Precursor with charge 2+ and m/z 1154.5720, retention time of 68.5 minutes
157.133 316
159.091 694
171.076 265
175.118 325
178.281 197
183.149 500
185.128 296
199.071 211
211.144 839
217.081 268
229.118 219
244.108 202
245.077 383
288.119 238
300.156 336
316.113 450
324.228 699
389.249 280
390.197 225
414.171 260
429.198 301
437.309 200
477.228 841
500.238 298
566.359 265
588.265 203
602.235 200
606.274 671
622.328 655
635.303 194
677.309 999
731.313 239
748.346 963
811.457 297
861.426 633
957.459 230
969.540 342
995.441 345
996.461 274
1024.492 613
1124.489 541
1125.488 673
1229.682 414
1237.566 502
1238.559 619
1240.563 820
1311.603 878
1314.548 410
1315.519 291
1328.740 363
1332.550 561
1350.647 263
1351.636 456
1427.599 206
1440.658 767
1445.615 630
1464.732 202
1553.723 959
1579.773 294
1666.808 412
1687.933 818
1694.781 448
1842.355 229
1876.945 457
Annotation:
390.197  y3 +NEK
477.228  y4 +S
606.274  y5 +E
677.309  y6 +A
748.346  y7 +A
861.426  y8 +L
1024.492  y9 +Y
1240.563  y11 +SE
1311.603  y12 +A
1440.658  y13 +E
1553.723  y14 +L
1666.808  y15 +L
1876.945  y17 +PL
244.108  b2 +WG
588.265  y5-H2O
731.313  y7-NH3
414.171  b4-H2O
288.119  int EAS
324.228  int PLL
437.309  int PLLL
159.091  W immonium
Potential peptides:
- WGSTPLLLEASEYLAAESNEK (secure)
PTMs: none
Mass error: +1.0 ppm
Cleavages seen: 14 of 20
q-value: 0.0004
Neutral mass: 2307.129 Da

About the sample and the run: Sample conditions: organism: Dichocoenia stokesii; material: coral nubbin (tissue with skeleton). Proteolytic enzyme: trypsin. Spectra were acquired on Orbitrap Fusion Lumos.